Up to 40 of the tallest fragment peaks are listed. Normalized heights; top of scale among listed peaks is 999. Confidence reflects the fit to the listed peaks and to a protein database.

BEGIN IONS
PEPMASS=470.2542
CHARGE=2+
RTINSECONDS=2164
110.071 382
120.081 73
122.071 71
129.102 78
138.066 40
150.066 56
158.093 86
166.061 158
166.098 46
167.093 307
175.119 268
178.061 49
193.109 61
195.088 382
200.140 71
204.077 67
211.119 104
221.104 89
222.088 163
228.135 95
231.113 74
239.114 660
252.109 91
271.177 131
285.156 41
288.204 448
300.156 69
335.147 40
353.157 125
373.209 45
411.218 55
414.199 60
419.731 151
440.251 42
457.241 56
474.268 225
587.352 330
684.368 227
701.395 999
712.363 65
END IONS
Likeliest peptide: THNLGELR - 0.99
Modifications: none
Molecular formula: C39H66N14O13
Calculated monoisotopic mass: 938.4934 Da
Bond coverage: 6 of 7
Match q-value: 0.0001
Species: Fusobacterium nucleatum
Neutral mass: 938.494 Da
Fragment assignments: 110.071 -> imm(H) | 158.093 -> y1-NH3 | 175.119 -> y1 | 200.140 -> internal NL-CO | 211.119 -> a2 | 221.104 -> b2-H2O | 228.135 -> internal NL | 239.114 -> b2 | 252.109 -> internal HN | 271.177 -> y2-NH3 | 285.156 -> internal NLG | 288.204 -> y2 | 300.156 -> internal LGE | 335.147 -> b3-H2O | 353.157 -> b3 | 411.218 -> y7-NH3^2 | 414.199 -> internal NLGE | 419.731 -> y7^2 | 457.241 -> y4-NH3 | 474.268 -> y4 | 587.352 -> y5 | 684.368 -> y6-NH3 | 701.395 -> y6

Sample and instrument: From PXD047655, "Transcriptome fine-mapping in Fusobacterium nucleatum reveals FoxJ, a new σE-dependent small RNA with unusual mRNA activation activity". The biological source of the sample is Fusobacterium nucleatum subsp. nucleatum ATCC 23726. Experimental condition: strain: ATCC 23726; material: cells; genome: NZ_CP028109.1. Proteins were cut into peptides with trypsin. Fragment spectra were generated by HCD and measured on Orbitrap Fusion.